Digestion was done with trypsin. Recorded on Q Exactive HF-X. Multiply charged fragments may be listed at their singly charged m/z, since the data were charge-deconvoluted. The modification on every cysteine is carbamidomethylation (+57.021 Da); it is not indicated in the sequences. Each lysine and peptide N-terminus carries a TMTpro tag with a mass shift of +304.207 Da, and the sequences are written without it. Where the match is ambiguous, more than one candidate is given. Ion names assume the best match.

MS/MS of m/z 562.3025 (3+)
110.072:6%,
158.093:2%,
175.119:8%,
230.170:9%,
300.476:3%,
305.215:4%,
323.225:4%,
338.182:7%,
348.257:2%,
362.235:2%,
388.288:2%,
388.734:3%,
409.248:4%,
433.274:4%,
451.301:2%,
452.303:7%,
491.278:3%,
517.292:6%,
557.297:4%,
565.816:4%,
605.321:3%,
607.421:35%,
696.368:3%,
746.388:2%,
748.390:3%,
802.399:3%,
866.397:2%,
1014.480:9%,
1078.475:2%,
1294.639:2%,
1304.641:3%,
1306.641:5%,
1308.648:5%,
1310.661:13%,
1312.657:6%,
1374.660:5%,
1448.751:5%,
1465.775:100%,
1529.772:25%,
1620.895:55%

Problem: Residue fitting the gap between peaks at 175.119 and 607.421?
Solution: Taking the difference yields 432.302, in agreement with lysine (K) with a TMTpro tag, residue mass 432.302.

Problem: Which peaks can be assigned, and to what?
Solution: {"175.119": "y1 +R", "607.421": "y2 +K", "362.235": "b1 +G", "491.278": "b2 +E", "605.321": "b4 +GG", "866.397": "b6 +M(ox)N", "1078.475": "b8 +PD", "158.093": "y1-NH3", "1306.641": "y9-NH3", "802.399": "b6-CH4SO", "1014.480": "b8-CH4SO", "305.215": "intact tag"}

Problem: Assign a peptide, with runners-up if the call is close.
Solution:
1. GEGGM(ox)NPDKR (near certain)